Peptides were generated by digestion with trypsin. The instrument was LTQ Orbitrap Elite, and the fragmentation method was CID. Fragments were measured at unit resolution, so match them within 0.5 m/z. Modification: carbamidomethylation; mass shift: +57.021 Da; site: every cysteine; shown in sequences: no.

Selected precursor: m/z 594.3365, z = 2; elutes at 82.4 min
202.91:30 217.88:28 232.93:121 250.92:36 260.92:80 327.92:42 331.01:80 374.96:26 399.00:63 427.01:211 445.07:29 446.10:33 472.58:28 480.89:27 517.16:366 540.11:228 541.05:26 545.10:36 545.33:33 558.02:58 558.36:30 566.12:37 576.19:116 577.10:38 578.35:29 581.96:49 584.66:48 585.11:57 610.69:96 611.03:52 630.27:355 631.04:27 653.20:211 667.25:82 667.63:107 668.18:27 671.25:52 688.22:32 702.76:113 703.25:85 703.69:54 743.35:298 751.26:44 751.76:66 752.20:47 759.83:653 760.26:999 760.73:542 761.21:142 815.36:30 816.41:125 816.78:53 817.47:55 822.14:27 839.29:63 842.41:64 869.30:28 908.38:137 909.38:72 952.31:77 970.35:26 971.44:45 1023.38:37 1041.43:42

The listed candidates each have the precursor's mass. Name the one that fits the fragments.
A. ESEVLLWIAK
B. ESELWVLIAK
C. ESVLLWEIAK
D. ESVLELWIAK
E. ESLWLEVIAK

Answer: A (ESEVLLWIAK). How many b and y ions match? 12 for A, 6 for B, 6 for C, 10 for D and 5 for E.

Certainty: high
Fragment annotation: b3-H2O 327.92, y3 331.01, b4-H2O 427.01, b4 445.07, y4 517.16, b5-H2O 540.11, b5-H2O M+1 541.05, y5 630.27, b6-H2O 653.20, b6 671.25, y6 743.35, b7-H2O 839.29, y7 842.41, b8-H2O 952.31, b8 970.35, y8 971.44, b9-H2O 1023.38, b9 1041.43